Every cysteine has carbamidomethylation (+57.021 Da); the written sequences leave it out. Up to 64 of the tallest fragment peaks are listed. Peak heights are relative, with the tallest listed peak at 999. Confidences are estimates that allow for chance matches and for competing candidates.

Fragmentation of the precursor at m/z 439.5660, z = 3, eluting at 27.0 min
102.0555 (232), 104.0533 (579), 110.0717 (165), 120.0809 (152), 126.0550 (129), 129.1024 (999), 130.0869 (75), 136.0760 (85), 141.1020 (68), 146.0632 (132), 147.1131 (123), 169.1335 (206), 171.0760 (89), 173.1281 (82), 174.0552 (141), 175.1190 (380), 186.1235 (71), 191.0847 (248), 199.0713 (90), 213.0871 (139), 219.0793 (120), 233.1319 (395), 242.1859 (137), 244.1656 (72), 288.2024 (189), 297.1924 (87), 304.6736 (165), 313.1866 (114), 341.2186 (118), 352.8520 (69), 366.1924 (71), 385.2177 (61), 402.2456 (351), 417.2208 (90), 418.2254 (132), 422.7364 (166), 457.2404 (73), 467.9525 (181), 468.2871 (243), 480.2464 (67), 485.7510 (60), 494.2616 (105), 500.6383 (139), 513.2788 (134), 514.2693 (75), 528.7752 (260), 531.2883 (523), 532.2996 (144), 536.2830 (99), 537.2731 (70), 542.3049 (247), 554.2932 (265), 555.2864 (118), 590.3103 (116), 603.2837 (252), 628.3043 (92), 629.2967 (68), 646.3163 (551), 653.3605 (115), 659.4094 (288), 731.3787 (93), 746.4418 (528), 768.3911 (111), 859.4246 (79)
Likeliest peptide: ESLKNVDENIR (prob. 0.99)
PTMs: none
Elemental formula: C54H93N17O21
Mass error: +2.3 ppm
Matched intensity: 29%
Protein match: Pinin (PNN, Q9H307)
Position in protein: 17-27
Organism: Homo sapiens
Stretches of unproven order: E1-L3, N5-V6
Interpreted peaks: 646.3163 -> y5; 531.2883 -> y4; 175.1190 -> y1; 402.2456 -> y3; 554.2932 -> b5-H2O; 102.0555 -> a1; 288.2024 -> y2; 513.2788 -> y4-H2O; 653.3605 -> b6-H2O; 768.3911 -> b7-H2O; 494.2616 -> y8++; 628.3043 -> y5-H2O; 199.0713 -> b2-H2O; 859.4246 -> y7; 457.2404 -> int(KNVD); 385.2177 -> y3-NH3; 485.7510 -> y8-NH3++

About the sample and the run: The sample material stems from Homo sapiens. Experimental condition: strain: HEK293T; medium: DMEM with 10% fetal calf serum and 2 mM glutamine; method: Q Exactive, HCD, label-free. Proteolytic enzyme: trypsin. Spectra were acquired by HCD fragmentation.